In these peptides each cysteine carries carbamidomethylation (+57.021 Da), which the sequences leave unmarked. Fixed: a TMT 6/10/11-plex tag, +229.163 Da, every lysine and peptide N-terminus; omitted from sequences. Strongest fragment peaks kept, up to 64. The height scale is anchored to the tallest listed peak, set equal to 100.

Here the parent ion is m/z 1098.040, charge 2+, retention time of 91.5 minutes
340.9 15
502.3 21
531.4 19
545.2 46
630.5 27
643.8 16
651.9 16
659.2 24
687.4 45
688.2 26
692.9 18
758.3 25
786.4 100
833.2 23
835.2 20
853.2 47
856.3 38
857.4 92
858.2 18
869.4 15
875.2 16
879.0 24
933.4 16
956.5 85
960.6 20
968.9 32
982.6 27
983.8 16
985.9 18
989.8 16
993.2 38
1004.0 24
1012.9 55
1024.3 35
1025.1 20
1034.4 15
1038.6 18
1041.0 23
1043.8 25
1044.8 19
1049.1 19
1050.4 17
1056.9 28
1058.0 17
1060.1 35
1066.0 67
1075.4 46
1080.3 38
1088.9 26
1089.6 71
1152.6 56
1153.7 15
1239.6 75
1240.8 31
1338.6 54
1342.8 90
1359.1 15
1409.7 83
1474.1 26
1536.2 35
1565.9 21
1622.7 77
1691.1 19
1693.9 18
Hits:
1. ASNAGGVAVSGLEMSQNSMR, probability 0.99
Modified residues: only the fixed ones; Formula: C85[13C]4H152N27[15N]O32S2; Theoretical neutral mass: 2194.0673 Da; Backbone bonds with an ion: 10 of 19; Observed mass: 2194.065 Da; Order taken from the database: A1-N3, G11-L12, M14-R20
Identified fragments: [(786.4, "b7"), (857.4, "b8"), (1342.8, "b13"), (956.5, "b9"), (1409.7, "y13"), (1622.7, "y16"), (1239.6, "y11"), (1152.6, "y10"), (1338.6, "y12"), (853.2, "y7"), (687.4, "b6"), (1240.8, "y11 13C"), (630.5, "b5"), (982.6, "y8"), (688.2, "b6 13C"), (1088.9, "precursor-18^2"), (1043.8, "b10"), (502.3, "b3"), (1565.9, "y15"), (1044.8, "b10 13C"), (1693.9, "y17"), (858.2, "b8 13C"), (1153.7, "y10 13C")]

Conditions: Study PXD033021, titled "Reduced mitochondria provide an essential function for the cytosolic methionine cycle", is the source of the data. The sample was taken from Paratrimastix pyriformis. Proteolytic enzyme: trypsin. Instrument used: Orbitrap Fusion. Fragmentation used: CID. Expect fragment mass errors of up to 0.5 m/z.